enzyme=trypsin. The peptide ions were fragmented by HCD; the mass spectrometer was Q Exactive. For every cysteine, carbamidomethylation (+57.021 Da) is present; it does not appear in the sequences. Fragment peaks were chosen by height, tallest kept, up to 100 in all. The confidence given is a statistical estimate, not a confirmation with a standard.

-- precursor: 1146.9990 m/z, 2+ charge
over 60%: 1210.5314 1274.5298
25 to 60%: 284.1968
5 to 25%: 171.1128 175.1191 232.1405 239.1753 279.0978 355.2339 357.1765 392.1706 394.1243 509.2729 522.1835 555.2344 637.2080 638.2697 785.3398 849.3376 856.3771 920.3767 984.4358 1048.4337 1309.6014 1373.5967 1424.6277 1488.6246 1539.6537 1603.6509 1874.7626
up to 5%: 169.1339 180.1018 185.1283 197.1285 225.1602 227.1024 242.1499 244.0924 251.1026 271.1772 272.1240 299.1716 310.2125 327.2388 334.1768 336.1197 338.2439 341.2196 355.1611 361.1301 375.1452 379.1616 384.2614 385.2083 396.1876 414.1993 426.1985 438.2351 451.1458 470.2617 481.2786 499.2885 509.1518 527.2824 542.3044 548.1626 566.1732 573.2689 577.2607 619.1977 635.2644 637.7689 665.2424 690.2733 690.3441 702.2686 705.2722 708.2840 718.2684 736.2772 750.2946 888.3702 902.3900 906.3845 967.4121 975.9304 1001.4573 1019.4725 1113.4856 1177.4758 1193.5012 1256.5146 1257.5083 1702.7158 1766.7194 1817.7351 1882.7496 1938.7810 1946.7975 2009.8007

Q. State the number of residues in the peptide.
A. Number of residues: 20.

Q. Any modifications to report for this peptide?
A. Yes, this peptide carries oxidation on M16.

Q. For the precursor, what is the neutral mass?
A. The m/z less the proton mass (1.00728), all multiplied by 2, is 2291.983 Da.

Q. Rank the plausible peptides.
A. GLLAGDYDDVPEQAFM(+15.99)YCGR
Reliability: confident, 99%

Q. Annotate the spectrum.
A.
175.1191  y1 +R
232.1405  y2 +G
392.1706  y3 +C
555.2344  y4 +Y
702.2686  y5 +M(+15.99)
849.3376  y6 +F
920.3767  y7 +A
1048.4337  y8 +Q
1177.4758  y9 +E
1274.5298  y10 +P
637.7689  y10 2+
1488.6246  y12 +DV
1603.6509  y13 +D
1766.7194  y14 +Y
2009.8007  y17 +AGD
171.1128  b2 +GL
284.1968  b3 +L
355.2339  b4 +A
527.2824  b6 +GD
690.3441  b7 +Y
1019.4725  b10 +DDV
375.1452  y3-NH3
638.2697  y5-CH4SO
785.3398  y6-CH4SO
856.3771  y7-CH4SO
984.4358  y8-CH4SO
1113.4856  y9-CH4SO
1210.5314  y10-CH4SO
1256.5146  y10-H2O
1257.5083  y10-NH3
1309.6014  y11-CH4SO
1424.6277  y12-CH4SO
1539.6537  y13-CH4SO
1702.7158  y14-CH4SO
1817.7351  y15-CH4SO
1874.7626  y16-CH4SO
509.2729  b6-H2O
902.3900  b9-H2O
1001.4573  b10-H2O
327.2388  a4
499.2885  a6
169.1339  VP-CO internal
185.1283  LA internal
197.1285  VP internal
227.1024  PE internal
242.1499  LAG internal
244.0924  AGD internal
251.1026  DY-CO internal
279.0978  DY internal
336.1197  GDY internal
355.1611  PEQ internal
357.1765  LAGD internal
394.1243  DYD internal
426.1985  PEQA internal
451.1458  GDYD internal
509.1518  DYDD internal
573.2689  PEQAF internal